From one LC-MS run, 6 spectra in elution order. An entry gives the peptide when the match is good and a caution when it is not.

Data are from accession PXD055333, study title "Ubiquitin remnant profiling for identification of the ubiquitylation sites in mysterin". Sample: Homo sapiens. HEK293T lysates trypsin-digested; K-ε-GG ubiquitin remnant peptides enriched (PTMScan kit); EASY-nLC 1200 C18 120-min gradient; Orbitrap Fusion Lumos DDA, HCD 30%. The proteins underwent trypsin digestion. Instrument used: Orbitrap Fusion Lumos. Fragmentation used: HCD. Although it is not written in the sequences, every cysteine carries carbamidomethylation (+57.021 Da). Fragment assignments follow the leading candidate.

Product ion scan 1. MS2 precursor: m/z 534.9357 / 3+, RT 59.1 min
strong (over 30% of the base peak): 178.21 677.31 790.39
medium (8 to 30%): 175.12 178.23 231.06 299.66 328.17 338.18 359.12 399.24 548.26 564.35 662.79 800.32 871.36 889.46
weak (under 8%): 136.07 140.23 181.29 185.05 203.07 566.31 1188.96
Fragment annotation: y1 = 175.12, y4 = 548.26, y5 = 677.31, y6 = 790.39, y7 = 889.46, b2 = 231.06, b3 = 359.12, a2 = 203.07
Interpretation: DDQLK(+114.04)VIECNVR
Conf.: firm
Other candidates: none

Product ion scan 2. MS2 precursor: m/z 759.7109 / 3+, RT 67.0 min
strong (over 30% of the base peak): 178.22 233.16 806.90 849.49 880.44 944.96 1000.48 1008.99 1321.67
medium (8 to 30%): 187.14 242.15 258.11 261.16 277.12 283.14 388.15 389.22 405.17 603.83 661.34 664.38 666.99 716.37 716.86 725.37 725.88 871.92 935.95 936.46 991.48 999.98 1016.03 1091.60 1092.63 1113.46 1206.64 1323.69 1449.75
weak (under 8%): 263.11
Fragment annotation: y4 = 664.38, y6 = 849.49, y8 = 1091.60, y9 = 1206.64, y9^2 = 603.83, y10 = 1321.67, y10^2 = 661.34, y11 = 1449.75, y11^2 = 725.37, y12^2 = 806.90, y13^2 = 880.44, y14^2 = 944.96, y15^2 = 1008.99, b2 = 261.16, b3 = 389.22, y11-18^2 = 716.37, y11-17^2 = 716.86, y13-17^2 = 871.92, y14-18^2 = 935.95, y14-17^2 = 936.46, y15-18^2 = 999.98, y15-17^2 = 1000.48, a2 = 233.16, LQ internal = 242.15, QE internal = 258.11, EF internal = 277.12, y11^2 isotope = 725.88
Interpretation: FLQEFYQDDELGKK(+114.04)QFK
Conf.: good
Other candidates: FLQEFYQDDELGK(+114.04)KQFK [speculative]

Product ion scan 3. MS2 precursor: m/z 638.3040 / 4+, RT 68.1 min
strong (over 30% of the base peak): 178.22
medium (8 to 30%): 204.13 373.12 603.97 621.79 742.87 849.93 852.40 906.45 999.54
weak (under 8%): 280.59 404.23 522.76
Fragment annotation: y2 = 204.13, y7 = 852.40, y10^2 = 621.79, y11^2 = 742.87, y13^2 = 849.93, b3-18 = 373.12
Interpretation: ENM(+15.99)YAVQTLK(+114.04)DFQYVDRDGK
Conf.: good
Other candidates: none

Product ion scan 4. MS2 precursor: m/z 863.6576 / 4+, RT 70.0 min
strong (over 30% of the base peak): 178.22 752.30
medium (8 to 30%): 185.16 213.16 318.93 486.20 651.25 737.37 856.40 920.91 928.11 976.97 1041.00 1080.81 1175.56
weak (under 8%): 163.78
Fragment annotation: y5 = 651.25, y6 = 752.30, b2 = 213.16, a2 = 185.16
Interpretation: VLCQGLK(+114.04)DSPCQLEALKLESCGVTSDNCR
Conf.: speculative
Other candidates: VLCQGLKDSPCQLEALK(+114.04)LESCGVTSDNCR [speculative]

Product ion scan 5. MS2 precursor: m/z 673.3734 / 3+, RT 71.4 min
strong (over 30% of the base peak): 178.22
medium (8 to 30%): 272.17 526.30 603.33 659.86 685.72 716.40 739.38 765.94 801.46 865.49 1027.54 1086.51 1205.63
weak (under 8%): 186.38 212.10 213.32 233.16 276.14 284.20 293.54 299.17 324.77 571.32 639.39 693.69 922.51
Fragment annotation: y2 = 272.17, b9 = 1205.63, b9^2 = 603.33, b15^2 = 922.51, y5-17 = 526.30
Interpretation: HLHFTLVK(+114.04)DRNVATPR
Conf.: tentative
Other candidates: none

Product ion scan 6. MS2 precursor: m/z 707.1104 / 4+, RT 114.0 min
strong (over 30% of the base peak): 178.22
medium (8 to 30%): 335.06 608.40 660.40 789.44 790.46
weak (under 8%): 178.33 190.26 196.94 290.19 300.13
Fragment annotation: y6 = 660.40, y7 = 789.44
Interpretation: VGAGDSQLK(+114.04)GVSTFMAEMLETASILR
Conf.: tentative
Other candidates: none